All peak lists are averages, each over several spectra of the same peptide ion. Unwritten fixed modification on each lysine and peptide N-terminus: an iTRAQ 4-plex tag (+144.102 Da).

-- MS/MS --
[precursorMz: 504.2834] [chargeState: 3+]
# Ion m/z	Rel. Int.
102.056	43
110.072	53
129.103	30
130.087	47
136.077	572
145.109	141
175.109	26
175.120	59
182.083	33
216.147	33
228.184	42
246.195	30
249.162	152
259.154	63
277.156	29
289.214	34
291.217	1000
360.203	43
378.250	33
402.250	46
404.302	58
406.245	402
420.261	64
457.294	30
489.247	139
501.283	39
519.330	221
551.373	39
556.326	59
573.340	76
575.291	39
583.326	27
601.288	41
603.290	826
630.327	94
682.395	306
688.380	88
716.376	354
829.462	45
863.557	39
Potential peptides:
* NTENIIYIDK: 99%
Modified residues: only the fixed ones
Monoisotopic mass: 1509.8282 Da
Intensity explained: 81%
Backbone bonds with an ion: 9 of 9
Assignments: y1 (291.217), b4 (603.290), imm(Y) (136.077), y2 (406.245), b5 (716.376), y4 (682.395), y3 (519.330), IY-CO internal (249.162), tag ion (145.109), b3 (489.247), a5 (688.380), b1 (259.154), b6 (829.462), imm(E) (102.056), b2 (360.203), a4 (575.291), IY internal (277.156)

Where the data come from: The sample originates from Plasmodium falciparum. Fragmented by HCD.